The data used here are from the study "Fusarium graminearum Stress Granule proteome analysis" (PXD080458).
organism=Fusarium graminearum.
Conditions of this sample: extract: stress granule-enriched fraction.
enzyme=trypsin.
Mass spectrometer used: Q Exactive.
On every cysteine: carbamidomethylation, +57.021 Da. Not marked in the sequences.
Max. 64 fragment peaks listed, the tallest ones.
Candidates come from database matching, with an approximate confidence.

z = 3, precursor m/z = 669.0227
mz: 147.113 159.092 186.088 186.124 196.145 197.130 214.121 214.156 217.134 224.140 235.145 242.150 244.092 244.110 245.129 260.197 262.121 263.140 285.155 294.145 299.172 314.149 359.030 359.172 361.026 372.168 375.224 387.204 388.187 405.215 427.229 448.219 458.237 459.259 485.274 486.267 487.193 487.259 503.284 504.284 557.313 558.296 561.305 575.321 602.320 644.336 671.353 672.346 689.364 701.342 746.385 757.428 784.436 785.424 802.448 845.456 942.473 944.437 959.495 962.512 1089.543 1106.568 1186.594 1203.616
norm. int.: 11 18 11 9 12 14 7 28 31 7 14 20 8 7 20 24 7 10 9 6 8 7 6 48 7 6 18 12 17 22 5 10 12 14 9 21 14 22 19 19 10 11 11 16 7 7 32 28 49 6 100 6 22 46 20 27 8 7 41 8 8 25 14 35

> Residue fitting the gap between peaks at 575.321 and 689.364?
gap=114.043; residue=asparagine (N); residue mass=114.043

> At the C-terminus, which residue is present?
Lysine, i.e. K.

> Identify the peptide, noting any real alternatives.
QIYVANLPFNVGWQDLK
Match confidence: 0.99

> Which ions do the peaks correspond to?
y6 746.385, b6 689.364, PFN internal 359.172, b7-NH3 785.424, y8 959.495, y10 1203.616, b6-H2O 671.353, PF-CO internal 217.134, a2 214.156, y7 845.456, y9 1106.568, y2 260.197, b4-NH3 487.259, b7-H2O 784.436, b3 405.215, b7 802.448, PF internal 245.129, b2 242.150, b4 504.284, y4 503.284, y3 375.224, imm W 159.092, b3-NH3 388.187, b5 575.321, y10-NH3 1186.594, YV-CO internal 235.145, GWQD internal 487.193, b3-H2O 387.204, y1 147.113, AN internal 186.088, b5-NH3 558.296, YV internal 263.140, b5-H2O 557.313, YVAN internal 448.219, VAN internal 285.155, y4-H2O 485.274, NV-CO internal 186.124, ANL internal 299.172, y9-NH3 1089.543, y8-NH3 942.473, QD internal 244.092, NV internal 214.121, GW internal 244.110, b2-H2O 224.140, FN internal 262.121, GWQ internal 372.168, PFNVGW internal 701.342

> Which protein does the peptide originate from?
RRM domain-containing protein (FUG_LOCUS350155, A0A4E9DLV3, Gibberella zeae), residues 89 to 105.

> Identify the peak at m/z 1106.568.
The ion y9 accounts for m/z 1106.568: the last 9 residues (FNVGWQDLK), charge 1+.